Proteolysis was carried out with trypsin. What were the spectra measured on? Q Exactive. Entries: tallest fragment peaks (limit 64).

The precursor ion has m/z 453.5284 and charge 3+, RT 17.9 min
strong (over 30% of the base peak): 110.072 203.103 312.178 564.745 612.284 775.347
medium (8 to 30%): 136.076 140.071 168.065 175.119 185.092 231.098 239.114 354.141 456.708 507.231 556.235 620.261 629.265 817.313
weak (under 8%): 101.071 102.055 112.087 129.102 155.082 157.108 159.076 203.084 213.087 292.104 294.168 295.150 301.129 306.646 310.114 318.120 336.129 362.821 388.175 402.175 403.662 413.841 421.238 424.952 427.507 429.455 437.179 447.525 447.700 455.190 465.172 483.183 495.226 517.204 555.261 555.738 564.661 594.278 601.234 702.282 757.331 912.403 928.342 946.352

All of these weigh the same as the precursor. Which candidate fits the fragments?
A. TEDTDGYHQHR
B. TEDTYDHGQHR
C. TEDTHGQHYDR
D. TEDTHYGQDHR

Option D. The b and y ions that match come to 8 for A, 8 for B, 9 for C and 13 for D.

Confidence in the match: very high, 99%
Fragment matches: 312.178 -> y2; 203.103 -> a2; 564.745 -> y9++; 775.347 -> y6; 612.284 -> y5; 110.072 -> imm. H; 456.708 -> y7++; 175.119 -> y1; 231.098 -> b2; 354.141 -> DTH internal; 507.231 -> y8++; 629.265 -> y10++; 620.261 -> y10-H2O++; 136.076 -> imm. Y; 239.114 -> TH internal; 556.235 -> y9-NH3++; 102.055 -> imm. E; 336.129 -> DTH-H2O internal; 101.071 -> imm. Q; 517.204 -> DTHY internal; 213.087 -> b2-H2O; 301.129 -> HY internal; 294.168 -> y2-H2O; 388.175 -> y6++; 447.525 -> precursor-H2O+++; 447.700 -> y7-H2O++; 483.183 -> EDTH internal; 306.646 -> y5++; 402.175 -> THY internal; 555.738 -> y9-H2O++; 157.108 -> y1-H2O; 295.150 -> y2-NH3; 112.087 -> imm. R-NH3; 757.331 -> y6-H2O; 555.261 -> y4; 594.278 -> y5-H2O; 912.403 -> y7